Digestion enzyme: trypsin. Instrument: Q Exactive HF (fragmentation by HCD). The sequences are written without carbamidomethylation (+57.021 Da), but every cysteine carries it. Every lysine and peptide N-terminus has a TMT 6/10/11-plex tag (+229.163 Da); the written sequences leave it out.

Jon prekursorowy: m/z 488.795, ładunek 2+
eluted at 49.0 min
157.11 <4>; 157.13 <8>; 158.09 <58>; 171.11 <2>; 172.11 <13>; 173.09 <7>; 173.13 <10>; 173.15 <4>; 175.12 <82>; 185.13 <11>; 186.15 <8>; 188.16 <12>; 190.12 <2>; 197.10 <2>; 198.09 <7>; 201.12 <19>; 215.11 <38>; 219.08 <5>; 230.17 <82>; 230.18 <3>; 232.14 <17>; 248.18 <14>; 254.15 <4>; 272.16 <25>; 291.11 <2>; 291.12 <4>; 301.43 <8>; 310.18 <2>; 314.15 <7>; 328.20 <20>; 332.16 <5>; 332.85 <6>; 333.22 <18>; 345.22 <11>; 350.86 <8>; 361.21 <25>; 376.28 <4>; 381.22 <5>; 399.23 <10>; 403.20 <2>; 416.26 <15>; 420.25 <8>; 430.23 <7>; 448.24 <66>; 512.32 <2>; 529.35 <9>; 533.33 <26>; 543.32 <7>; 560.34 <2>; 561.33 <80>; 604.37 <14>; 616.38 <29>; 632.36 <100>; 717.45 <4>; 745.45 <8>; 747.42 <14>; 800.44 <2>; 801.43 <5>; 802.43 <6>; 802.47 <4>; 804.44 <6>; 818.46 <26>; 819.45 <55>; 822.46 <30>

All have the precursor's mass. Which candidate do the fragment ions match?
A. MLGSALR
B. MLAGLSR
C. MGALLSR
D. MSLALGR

D
How many b and y ions match? 4 for A, 4 for B, 4 for C and 12 for D.

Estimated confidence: 0.99
Matched peaks: y1-H2O = 157.11 | internal LA-CO = 157.13 | y1-NH3 = 158.09 | internal LG = 171.11 | internal SL-CO = 173.13 | y1 = 175.12 | internal LA = 185.13 | internal SL = 201.12 | y2-NH3 = 215.11 | tag ion = 230.17 | y2 = 232.14 | internal SLA-H2O = 254.15 | internal SLA = 272.16 | y3-NH3 = 328.20 | a1 = 333.22 | y3 = 345.22 | b1 = 361.21 | y4-NH3 = 399.23 | y4 = 416.26 | a2 = 420.25 | b2-H2O = 430.23 | b2 = 448.24 | y5-NH3 = 512.32 | y5 = 529.35 | a3 = 533.33 | b3-H2O = 543.32 | b3 = 561.33 | a4 = 604.37 | y6 = 616.38 | b4 = 632.36 | a5 = 717.45 | b5 = 745.45 | b6 = 802.47